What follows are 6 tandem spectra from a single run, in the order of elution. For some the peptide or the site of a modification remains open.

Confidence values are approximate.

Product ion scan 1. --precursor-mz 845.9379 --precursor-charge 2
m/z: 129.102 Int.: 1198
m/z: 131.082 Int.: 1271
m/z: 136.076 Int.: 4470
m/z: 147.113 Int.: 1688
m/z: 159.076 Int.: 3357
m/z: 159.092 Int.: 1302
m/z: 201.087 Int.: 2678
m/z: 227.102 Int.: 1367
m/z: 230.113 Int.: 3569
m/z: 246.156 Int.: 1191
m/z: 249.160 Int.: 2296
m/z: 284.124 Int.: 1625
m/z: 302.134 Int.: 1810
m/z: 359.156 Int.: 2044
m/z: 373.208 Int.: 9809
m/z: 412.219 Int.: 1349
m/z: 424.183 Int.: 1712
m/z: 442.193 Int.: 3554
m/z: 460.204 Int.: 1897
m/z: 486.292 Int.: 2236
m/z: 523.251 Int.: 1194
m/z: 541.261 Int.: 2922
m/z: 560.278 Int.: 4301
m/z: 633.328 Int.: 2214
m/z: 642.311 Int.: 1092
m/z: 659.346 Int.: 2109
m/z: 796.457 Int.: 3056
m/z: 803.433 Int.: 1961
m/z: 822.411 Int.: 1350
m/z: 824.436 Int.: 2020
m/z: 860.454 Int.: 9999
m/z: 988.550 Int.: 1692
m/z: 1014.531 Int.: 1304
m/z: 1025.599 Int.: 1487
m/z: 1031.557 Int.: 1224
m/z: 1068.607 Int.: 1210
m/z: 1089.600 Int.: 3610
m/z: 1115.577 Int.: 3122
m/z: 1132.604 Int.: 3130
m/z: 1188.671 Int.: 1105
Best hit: SAAETVTK[Carbamyl]GGIM[Oxidation]LPEK
Assignment confidence: fairly confident, 90%
Molecular formula: C71H123N19O26S
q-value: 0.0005
Species: Homo sapiens
Measured neutral mass: 1689.861 Da
Fragment annotation:
129.102 y1-H2O
131.082 a2
147.113 y1
159.076 b2
201.087 internal AE
227.102 internal PE
230.113 b3
284.124 internal AET-H2O
302.134 internal AET
359.156 b4
373.208 y3
442.193 b5-H2O
460.204 b5
486.292 y4
541.261 b6-H2O
633.328 y5
642.311 b7-H2O
796.457 y8-CH4SO
803.433 y7
860.454 y8
1014.531 y9-NH3
1031.557 y9
1068.607 y10-CH4SO
1115.577 y10-NH3
1132.604 y10

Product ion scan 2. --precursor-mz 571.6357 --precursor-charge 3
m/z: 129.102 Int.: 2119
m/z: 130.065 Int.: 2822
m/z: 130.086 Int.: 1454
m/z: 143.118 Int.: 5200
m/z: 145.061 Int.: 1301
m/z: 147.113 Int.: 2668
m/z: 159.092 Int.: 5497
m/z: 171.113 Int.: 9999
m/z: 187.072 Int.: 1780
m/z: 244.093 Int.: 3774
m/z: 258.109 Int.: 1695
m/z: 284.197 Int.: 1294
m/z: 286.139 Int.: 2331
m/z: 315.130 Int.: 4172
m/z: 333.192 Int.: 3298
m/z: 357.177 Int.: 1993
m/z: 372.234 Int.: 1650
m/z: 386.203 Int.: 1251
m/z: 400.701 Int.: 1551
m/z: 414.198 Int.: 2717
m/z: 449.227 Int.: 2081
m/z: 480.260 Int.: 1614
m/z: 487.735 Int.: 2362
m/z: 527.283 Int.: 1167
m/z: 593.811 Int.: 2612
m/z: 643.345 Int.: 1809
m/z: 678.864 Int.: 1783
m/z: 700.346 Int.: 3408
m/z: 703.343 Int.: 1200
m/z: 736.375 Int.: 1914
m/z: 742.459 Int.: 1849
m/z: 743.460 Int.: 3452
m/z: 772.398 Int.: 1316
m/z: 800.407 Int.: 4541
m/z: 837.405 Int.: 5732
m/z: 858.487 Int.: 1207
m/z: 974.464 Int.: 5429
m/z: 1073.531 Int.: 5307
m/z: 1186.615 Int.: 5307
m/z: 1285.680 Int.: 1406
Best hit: LQDAINILKEM[Oxidation]KEK, carrying an aluminium ion in place of three protons (+23.958 Da) at an undetermined site
Assignment confidence: tentative, 40%
Runners-up: anything else - tentative, 60%
Measured neutral mass: 1711.885 Da
Fragment annotation:
129.102 y1-H2O
130.086 y1-NH3
147.113 y1
357.177 b3
643.345 b11++
678.864 y11++
736.375 y12++
800.407 y13++
1285.680 b11

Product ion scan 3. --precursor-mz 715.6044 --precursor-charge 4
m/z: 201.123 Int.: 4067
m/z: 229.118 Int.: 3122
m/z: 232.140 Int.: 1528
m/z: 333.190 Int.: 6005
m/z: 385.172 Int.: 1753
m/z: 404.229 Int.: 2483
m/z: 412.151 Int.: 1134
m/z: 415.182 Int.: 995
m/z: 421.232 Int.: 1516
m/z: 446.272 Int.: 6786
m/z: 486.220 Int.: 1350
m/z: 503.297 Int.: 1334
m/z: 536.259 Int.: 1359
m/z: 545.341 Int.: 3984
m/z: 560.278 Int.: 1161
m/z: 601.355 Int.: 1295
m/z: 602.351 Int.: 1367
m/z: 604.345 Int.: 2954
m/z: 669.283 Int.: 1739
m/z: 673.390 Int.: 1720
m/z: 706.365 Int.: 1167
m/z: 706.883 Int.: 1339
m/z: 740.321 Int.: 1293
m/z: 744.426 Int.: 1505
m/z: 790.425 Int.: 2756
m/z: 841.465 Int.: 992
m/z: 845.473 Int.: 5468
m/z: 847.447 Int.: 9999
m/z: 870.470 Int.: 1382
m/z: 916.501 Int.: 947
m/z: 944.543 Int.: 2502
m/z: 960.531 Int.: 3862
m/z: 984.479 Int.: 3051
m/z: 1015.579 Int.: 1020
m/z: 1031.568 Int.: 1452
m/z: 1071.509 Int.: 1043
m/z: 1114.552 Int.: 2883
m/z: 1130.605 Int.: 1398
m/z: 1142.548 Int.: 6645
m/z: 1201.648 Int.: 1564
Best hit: not identified
Measured neutral mass: 2858.388 Da

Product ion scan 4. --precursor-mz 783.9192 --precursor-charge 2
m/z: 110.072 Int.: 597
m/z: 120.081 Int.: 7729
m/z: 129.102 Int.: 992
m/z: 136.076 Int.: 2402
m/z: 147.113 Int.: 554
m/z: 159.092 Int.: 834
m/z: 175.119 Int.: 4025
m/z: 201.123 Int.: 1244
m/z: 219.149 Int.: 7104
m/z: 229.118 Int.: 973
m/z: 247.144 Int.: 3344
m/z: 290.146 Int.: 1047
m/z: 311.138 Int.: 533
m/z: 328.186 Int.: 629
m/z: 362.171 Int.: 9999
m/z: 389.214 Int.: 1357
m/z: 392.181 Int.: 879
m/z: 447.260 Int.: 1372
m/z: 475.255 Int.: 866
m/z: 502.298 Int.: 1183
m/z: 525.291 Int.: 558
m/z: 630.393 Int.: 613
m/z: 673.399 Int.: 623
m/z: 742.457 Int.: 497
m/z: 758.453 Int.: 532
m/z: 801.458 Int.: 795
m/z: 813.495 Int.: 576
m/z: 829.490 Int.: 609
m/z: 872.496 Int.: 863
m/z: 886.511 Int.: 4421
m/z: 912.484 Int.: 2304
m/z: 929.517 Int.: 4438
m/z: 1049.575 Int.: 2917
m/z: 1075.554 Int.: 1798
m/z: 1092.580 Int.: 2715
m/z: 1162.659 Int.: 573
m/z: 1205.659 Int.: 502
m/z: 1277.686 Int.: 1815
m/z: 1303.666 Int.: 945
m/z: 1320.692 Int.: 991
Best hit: FVDLYGAQK[Carbamyl]IVDR
Assignment confidence: leaning, 80%
Runners-up: anything else - doubtful, 20%
Measured neutral mass: 1565.824 Da
Fragment annotation:
120.081 immonium F
136.076 immonium Y
175.119 y1
201.123 internal DL-CO
219.149 a2
229.118 internal DL
247.144 b2
290.146 y2
328.186 internal VDL
362.171 b3
389.214 y3
392.181 internal DLY
447.260 a4
475.255 b4
502.298 y4
673.399 y5
801.458 y6
872.496 y7
912.484 y8-NH3
929.517 y8
1075.554 y9-NH3
1092.580 y9
1205.659 y10
1277.686 b11
1303.666 y11-NH3
1320.692 y11

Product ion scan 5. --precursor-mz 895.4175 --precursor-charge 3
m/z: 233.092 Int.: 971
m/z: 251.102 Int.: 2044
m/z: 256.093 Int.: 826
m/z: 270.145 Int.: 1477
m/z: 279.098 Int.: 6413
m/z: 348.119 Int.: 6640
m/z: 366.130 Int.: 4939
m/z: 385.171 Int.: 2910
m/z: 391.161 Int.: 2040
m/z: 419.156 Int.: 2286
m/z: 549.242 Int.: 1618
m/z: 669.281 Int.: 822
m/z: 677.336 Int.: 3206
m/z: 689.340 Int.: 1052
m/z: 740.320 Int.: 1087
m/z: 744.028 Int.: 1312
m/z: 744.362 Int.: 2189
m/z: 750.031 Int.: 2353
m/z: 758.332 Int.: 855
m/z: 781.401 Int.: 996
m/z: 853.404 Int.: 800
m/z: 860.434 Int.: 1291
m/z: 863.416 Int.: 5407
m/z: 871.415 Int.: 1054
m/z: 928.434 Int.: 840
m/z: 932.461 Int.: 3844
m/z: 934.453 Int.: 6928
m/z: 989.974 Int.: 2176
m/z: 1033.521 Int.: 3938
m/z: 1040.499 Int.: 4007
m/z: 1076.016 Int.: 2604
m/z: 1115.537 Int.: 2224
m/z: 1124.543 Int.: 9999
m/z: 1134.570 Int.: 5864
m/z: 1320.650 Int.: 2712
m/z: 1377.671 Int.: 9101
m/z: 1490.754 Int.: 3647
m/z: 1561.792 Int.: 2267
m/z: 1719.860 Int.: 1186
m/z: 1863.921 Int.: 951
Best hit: YDSAPATDGSGTALGWTVAWKN[Ammonia-loss]NYR
Assignment confidence: doubtful, 35%
Runners-up: YDSAPATDGSGTALGWTVAWKNN[Ammonia-loss]YR - doubtful, 35%; anything else - doubtful, 30%
The doubt is over which residue is modified.
Measured neutral mass: 2683.231 Da
Fragment annotation for the leading candidate:
251.102 a2
270.145 internal PAT
279.098 b2
348.119 b3-H2O
366.130 b3
385.171 internal PATD
419.156 b4-H2O
549.242 y4
677.336 y5
689.340 y11++
781.401 y13++
860.434 y15++
863.416 y6
932.461 y17++
934.453 y7
989.974 y18++
1033.521 y8
1040.499 y19++
1076.016 y20++
1115.537 y21-H2O++
1124.543 y21++
1134.570 y9
1320.650 y10
1377.671 y11
1490.754 y12
1561.792 y13
1719.860 y15
1863.921 y17

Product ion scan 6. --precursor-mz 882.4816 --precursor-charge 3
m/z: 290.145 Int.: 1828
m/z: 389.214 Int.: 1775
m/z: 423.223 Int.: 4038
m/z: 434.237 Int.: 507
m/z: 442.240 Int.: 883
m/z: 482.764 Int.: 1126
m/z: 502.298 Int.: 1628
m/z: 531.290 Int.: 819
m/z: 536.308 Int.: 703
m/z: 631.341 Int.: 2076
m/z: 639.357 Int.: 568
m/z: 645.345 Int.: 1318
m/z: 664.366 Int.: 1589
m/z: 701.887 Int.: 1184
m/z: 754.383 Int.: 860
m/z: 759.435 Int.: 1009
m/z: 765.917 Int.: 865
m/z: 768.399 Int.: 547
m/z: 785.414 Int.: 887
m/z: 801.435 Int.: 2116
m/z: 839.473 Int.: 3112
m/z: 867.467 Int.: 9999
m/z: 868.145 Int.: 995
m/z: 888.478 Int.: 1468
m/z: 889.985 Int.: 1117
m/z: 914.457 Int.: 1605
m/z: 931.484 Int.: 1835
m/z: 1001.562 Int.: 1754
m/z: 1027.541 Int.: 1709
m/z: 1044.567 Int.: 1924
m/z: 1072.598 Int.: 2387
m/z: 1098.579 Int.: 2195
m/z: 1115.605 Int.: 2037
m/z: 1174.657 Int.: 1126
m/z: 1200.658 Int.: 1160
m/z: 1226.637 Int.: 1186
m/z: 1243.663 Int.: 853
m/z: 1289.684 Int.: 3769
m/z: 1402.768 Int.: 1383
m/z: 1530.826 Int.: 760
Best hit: VEGRPGASLPPLDLQALEK[Carbamyl]ELVDR
Assignment confidence: fairly confident, 90%
Molecular formula: C115H193N33O38
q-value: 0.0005
Species: Homo sapiens
Measured neutral mass: 2644.423 Da
Fragment annotation:
290.145 y2
389.214 y3
423.223 internal PPLD
434.237 b9++
442.240 b4
482.764 b10++
502.298 y4
531.290 b11++
536.308 internal PPLDL
631.341 y5
645.345 b13++
664.366 internal PPLDLQ
701.887 b14++
754.383 b8
765.917 b15++
785.414 y6-NH3
801.435 b16++
839.473 a9
867.467 b9
889.985 y15++
914.457 y7-NH3
931.484 y7
1027.541 y8-NH3
1044.567 y8
1098.579 y9-NH3
1115.605 y9
1174.657 b12
1226.637 y10-NH3
1243.663 y10
1289.684 b13
1402.768 b14
1530.826 b15

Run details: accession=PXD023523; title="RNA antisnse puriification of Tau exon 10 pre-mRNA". The sample derives from Homo sapiens. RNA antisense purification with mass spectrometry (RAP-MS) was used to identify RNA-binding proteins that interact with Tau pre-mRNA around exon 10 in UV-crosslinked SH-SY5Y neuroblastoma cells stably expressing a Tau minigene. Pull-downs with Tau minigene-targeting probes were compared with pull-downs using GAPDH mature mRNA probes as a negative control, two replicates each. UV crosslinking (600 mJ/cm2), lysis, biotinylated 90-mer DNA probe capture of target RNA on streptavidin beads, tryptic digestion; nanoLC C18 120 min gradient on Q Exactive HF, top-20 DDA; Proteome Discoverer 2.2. Recorded for this sample: strain: SH-SY5Y; material: cells; genotype: stably expressing Tau minigene; treatment: GAPDH mRNA probe pull-down (control); extract: RNA antisense purification after UV crosslinking. Digestion: trypsin. Data were collected with HCD fragmentation on Q Exactive HF.